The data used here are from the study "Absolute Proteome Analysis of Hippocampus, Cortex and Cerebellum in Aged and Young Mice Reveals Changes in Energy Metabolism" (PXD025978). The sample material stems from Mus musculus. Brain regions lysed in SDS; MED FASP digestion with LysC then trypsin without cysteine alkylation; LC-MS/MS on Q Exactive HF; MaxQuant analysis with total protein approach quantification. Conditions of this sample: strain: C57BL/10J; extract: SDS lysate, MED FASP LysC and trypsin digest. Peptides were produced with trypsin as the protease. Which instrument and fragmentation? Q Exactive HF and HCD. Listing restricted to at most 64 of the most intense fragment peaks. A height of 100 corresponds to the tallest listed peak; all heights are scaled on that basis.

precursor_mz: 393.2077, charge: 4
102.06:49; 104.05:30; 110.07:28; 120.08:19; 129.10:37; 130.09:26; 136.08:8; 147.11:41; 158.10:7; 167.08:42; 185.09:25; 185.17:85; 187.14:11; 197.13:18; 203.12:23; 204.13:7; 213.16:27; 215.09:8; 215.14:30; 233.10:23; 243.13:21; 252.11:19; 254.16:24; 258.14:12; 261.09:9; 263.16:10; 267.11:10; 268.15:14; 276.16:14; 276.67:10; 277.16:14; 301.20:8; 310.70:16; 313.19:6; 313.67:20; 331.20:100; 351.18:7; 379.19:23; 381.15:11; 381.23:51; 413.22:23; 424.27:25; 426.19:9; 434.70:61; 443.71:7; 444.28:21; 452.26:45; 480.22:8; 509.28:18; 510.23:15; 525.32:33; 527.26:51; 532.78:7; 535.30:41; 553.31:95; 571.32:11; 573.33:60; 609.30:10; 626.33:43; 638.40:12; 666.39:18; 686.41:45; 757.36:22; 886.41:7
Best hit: ELRATLEMVNHEK - 99%
Mods: none
Error: +2.3 ppm
Share of listed intensity explained: 55%
Bond coverage: 9 of 12
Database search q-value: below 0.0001
Taxon: Mus musculus
Observed mass: 1568.802 Da
Stretches of unproven order: E1-L2, R3-T5
What each peak is:
102.06:49 <a1>; 104.05:30 <M immonium>; 110.07:28 <H immonium>; 120.08:19 <none>; 129.10:37 <y1-H2O>; 130.09:26 <y1-NH3>; 136.08:8 <none>; 147.11:41 <y1>; 158.10:7 <none>; 167.08:42 <none>; 185.09:25 <none>; 185.17:85 <none>; 187.14:11 <none>; 197.13:18 <none>; 203.12:23 <none>; 204.13:7 <none>; 213.16:27 <none>; 215.09:8 <none>; 215.14:30 <a2>; 233.10:23 <internal EM-CO>; 243.13:21 <b2>; 252.11:19 <internal NH>; 254.16:24 <none>; 258.14:12 <y2-H2O>; 261.09:9 <internal EM>; 263.16:10 <none>; 267.11:10 <internal HE>; 268.15:14 <none>; 276.16:14 <y2>; 276.67:10 <none>; 277.16:14 <b5-H2O++>; 301.20:8 <none>; 310.70:16 <none>; 313.19:6 <none>; 313.67:20 <y5++>; 331.20:100 <none>; 351.18:7 <internal VNH>; 379.19:23 <y6++>; 381.15:11 <internal NHE>; 381.23:51 <b3-H2O>; 413.22:23 <y3>; 424.27:25 <none>; 426.19:9 <none>; 434.70:61 <y7-H2O++>; 443.71:7 <y7++>; 444.28:21 <none>; 452.26:45 <b4-H2O>; 480.22:8 <internal VNHE>; 509.28:18 <none>; 510.23:15 <y4-NH3>; 525.32:33 <none>; 527.26:51 <y4>; 532.78:7 <none>; 535.30:41 <none>; 553.31:95 <b5-H2O>; 571.32:11 <b5>; 573.33:60 <none>; 609.30:10 <y5-NH3>; 626.33:43 <y5>; 638.40:12 <none>; 666.39:18 <b6-H2O>; 686.41:45 <none>; 757.36:22 <y6>; 886.41:7 <y7>